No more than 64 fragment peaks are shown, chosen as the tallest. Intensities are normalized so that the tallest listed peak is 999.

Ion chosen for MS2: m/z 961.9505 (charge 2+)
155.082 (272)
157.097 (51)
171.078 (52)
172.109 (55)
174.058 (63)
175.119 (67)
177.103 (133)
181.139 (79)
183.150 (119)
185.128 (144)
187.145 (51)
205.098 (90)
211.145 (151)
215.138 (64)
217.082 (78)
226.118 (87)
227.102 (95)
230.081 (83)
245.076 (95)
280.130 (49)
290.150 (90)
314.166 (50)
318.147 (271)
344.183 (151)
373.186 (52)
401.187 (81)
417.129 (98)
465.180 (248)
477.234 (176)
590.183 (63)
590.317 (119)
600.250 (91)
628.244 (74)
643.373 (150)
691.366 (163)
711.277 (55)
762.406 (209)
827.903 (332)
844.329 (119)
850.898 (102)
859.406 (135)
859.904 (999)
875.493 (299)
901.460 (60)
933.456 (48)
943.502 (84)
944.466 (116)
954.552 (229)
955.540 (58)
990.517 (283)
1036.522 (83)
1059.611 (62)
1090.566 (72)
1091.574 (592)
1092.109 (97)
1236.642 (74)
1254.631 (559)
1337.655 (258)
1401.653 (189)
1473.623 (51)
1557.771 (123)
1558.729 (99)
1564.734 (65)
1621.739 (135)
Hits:
* GFPGYM(+15.99)YTDLATIYER(+10.01) 99%
Precursor mass error: +3.6 ppm; Bonds covered: 14 of 15; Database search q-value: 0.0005; Neutral mass: 1921.886 Da; Residues the ladder does not order: G1-F2
Assigned peaks:
int PG 155.082
a2 177.103
y1 185.128
int TI-CO 187.145
b2 205.098
int TI 215.138
int TD 217.082
y2 314.166
int PGY 318.147
int PGYM(+15.99) 465.180
y3 477.234
y4 590.317
int PGYM(+15.99)Y 628.244
y5 691.366
y6 762.406
y14-CH4SO^2+ 827.903
y14-H2O^2+ 850.898
y14^2+ 859.904
y7 875.493
y8 990.517
y9 1091.574
y10 1254.631
y11 1401.653
y12 1564.734
y13 1621.739

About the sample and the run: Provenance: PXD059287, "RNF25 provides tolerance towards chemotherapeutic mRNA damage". The sample comes from Homo sapiens. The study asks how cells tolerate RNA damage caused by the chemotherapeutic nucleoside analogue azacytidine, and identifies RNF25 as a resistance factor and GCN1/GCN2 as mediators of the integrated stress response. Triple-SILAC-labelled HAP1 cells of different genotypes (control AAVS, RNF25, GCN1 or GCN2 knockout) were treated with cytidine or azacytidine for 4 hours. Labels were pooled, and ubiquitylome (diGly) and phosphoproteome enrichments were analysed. Recorded for this sample: strain: HAP1; material: cells; dose: 5 µM; time: 4 hours; extract: diGly (ubiquitin remnant) peptide enrichment. Protein cleavage by trypsin. Mass spectrometer Q Exactive Plus, fragmentation HCD.